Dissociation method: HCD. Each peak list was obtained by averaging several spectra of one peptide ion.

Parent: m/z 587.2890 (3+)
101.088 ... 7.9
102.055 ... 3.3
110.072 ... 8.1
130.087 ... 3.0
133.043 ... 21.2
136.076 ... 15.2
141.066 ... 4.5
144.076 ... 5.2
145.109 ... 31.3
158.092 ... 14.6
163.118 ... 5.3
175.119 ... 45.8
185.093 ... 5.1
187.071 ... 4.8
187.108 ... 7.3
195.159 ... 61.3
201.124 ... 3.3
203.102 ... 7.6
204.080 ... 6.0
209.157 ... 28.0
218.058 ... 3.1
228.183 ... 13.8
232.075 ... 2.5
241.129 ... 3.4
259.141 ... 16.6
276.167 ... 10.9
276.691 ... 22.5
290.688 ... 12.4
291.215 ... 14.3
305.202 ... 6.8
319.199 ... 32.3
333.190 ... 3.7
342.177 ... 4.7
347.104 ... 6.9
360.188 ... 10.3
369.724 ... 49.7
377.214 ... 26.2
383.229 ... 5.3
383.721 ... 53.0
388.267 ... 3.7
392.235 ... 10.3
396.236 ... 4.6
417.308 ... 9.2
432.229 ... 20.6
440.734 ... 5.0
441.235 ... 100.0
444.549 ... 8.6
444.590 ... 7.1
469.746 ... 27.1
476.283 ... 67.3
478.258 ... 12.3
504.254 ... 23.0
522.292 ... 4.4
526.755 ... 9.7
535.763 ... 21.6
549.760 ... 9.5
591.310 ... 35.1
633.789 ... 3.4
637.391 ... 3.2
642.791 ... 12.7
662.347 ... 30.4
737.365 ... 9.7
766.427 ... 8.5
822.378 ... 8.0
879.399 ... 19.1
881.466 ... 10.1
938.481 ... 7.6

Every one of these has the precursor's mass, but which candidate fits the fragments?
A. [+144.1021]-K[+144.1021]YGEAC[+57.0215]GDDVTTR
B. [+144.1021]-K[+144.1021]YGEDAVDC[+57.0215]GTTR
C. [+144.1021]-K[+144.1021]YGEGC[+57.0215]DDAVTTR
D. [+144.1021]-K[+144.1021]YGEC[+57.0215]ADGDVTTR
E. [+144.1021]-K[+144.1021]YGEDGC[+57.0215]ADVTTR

Answer: E ([+144.1021]-K[+144.1021]YGEDGC[+57.0215]ADVTTR). The matched b and y ions number 13 for A, 13 for B, 14 for C, 13 for D and 21 for E.

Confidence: almost certain
Fragment matches:
102.055,imm E
133.043,imm C(cam)
136.076,imm Y
145.109,intact tag
158.092,y1-17
175.119,y1
185.093,TT-18 internal
187.071,GE internal
201.124,VT internal
203.102,TT internal
204.080,C[+57.0215]A-28 internal
209.157,b1^2+
218.058,GC[+57.0215] internal
232.075,C[+57.0215]A internal
259.141,y2-17
276.167,y2
290.688,b2^2+
319.199,b3^2+
347.104,C[+57.0215]AD internal
360.188,y3-17
377.214,y3
383.721,b4^2+
417.308,b1
432.229,b5-18^2+
441.235,b5^2+
469.746,b6^2+
476.283,y4
549.760,b7^2+
591.310,y5
633.789,b9-18^2+
637.391,b3
642.791,b9^2+
662.347,y6
766.427,b4
822.378,y7
879.399,y8
881.466,b5
938.481,b6